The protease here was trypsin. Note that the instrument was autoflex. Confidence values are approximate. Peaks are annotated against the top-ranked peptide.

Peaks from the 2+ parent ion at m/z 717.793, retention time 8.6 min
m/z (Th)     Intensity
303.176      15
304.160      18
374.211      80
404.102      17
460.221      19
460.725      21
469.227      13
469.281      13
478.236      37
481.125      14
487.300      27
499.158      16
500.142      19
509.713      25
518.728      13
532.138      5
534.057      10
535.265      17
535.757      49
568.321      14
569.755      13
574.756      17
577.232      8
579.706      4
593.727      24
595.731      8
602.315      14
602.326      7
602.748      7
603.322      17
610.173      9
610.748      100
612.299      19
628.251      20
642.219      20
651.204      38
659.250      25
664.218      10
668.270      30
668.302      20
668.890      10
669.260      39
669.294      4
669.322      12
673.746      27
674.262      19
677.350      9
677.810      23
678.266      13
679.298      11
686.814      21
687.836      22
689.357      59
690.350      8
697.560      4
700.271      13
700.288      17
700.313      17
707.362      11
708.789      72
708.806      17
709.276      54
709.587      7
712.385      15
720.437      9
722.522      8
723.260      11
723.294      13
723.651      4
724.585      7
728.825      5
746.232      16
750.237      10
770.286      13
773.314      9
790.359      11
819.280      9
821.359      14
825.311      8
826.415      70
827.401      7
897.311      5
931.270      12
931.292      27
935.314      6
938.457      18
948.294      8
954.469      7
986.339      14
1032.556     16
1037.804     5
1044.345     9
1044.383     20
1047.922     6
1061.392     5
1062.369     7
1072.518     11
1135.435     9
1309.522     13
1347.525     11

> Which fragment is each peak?
* 610.748 = y10^2+
* 374.211 = y3
* 708.789 = precursor-H2O^2+
* 826.415 = y7
* 689.357 = y6
* 709.276 = precursor-NH3^2+
* 668.270 = y11^2+
* 487.300 = y4
* 659.250 = y11-H2O^2+
* 535.265 = y9^2+
* 746.232 = b6
* 303.176 = y2
* 481.125 = b4
* 469.227 = y8-NH3^2+
* 931.270 = b8-NH3
* 1044.345 = b9-NH3
* 948.294 = b8
* 954.469 = y8
* 602.326 = y5
* 1061.392 = b9

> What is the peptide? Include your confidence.
VDC[+47.9847]DQHSDIAQR, probable, 90%